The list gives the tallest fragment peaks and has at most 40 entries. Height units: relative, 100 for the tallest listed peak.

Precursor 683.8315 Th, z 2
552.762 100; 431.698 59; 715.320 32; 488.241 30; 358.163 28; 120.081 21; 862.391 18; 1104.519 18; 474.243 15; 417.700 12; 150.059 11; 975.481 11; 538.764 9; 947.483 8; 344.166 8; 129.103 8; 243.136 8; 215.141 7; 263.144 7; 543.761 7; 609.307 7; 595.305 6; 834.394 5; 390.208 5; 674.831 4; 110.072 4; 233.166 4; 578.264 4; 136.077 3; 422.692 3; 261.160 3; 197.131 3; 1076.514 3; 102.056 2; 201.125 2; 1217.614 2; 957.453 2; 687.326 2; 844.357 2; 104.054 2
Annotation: y1 at 150.059 | y2 at 263.144 | b4 at 578.264 | b5 at 715.320 | b5++ at 358.163 | b6 at 862.391 | b6++ at 431.698 | b7 at 975.481 | b7++ at 488.241 | b8 at 1104.519 | b8++ at 552.762 | b9++ at 609.307 | b6-H2O++ at 422.692 | b8-H2O++ at 543.761 | a1 at 102.056 | a5 at 687.326 | a6 at 834.394 | a7 at 947.483 | prec-H2O++ at 674.831 | internal IE-CO at 215.141 | internal FI-CO at 233.166 | internal IE at 243.136 | internal FI at 261.160 | internal FIE at 390.208 | immonium M at 104.054 | immonium H at 110.072 | immonium F at 120.081 | immonium Y at 136.077
Best hit: EREYHFIEIM [almost certain]
Modified residues: none
Chemical formula: C62H91N15O18S
Theoretical neutral mass: 1365.6387 Da
Precursor error: +7.1 ppm
Explained intensity: 85%
Protein: NAD(P)-dependent iron-only hydrogenase catalytic subunit (SAMN02745219_01250, A0A1M6EME0)
Location: 489-498

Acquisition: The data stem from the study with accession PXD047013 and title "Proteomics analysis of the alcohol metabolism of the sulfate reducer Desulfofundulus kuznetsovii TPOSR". The sample comes from Desulfofundulus sp. TPOSR. Sample details: strain: TPOSR (DSM 110707); genome: GCF_011393055.1; material: cells; treatment: methanol (20 mM) as electron donor; time: mid-exponential phase. Digested with trypsin. Spectra from Orbitrap Exploris 480, fragmentation method HCD.